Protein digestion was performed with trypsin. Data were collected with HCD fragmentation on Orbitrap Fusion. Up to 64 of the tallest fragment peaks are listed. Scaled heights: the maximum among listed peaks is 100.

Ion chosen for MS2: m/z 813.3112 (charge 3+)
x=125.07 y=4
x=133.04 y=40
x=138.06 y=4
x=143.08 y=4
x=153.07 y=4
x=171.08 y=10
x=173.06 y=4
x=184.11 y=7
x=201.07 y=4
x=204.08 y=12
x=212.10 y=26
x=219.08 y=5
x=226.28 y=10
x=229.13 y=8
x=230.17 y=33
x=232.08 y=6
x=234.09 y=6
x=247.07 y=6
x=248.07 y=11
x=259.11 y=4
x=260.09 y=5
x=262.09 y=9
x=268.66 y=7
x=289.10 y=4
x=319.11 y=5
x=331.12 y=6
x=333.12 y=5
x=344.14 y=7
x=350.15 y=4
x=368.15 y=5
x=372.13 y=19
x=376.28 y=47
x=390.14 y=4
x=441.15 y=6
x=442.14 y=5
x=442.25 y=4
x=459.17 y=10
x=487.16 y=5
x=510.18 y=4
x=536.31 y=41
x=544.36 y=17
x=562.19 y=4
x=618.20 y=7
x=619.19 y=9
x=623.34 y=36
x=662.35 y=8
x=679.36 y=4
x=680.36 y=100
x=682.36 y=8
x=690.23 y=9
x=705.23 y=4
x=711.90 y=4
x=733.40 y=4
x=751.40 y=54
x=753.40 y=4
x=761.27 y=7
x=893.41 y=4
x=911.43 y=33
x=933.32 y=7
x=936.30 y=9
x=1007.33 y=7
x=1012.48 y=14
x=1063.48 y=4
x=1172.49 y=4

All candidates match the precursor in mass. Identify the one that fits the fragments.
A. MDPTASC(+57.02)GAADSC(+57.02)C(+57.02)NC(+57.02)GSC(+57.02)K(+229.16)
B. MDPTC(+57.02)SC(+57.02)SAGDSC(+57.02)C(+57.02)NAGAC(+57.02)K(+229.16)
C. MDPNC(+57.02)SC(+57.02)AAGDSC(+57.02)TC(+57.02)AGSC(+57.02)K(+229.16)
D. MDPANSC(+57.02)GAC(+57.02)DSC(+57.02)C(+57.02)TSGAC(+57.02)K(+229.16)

The answer is MDPNC(+57.02)SC(+57.02)AAGDSC(+57.02)TC(+57.02)AGSC(+57.02)K(+229.16), option C. Matches (b and y ions) = 6 for A, 4 for B, 13 for C and 7 for D.

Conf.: 99%
Matched peaks:
y4	680.36
y5	751.40
y1	376.28
y2	536.31
immonium C(cam)	133.04
y3	623.34
y6	911.43
intact tag	230.17
int PN	212.10
int PNC(+57.02)	372.13
y7	1012.48
int C(+57.02)A-CO	204.08
int C(+57.02)S	248.07
int PNC(+57.02)S	459.17
int C(+57.02)T	262.09
int PNC(+57.02)SC(+57.02)A	690.23
b8	936.30
int PNC(+57.02)SC(+57.02)	619.19
y4-H2O	662.35
b9	1007.33
y2²⁺	268.66
int PN-CO	184.11
b5	618.20
b2	247.07
int C(+57.02)T-CO	234.09
int C(+57.02)A	232.08
int DPNC(+57.02)	487.16
int SC(+57.02)A	319.11
a2	219.08
int TC(+57.02)A	333.12
int GDS	260.09
b6	705.23
int GD	173.06
int SC(+57.02)AA	390.14
int AA	143.08
int C(+57.02)AG	289.10
y6-H2O	893.41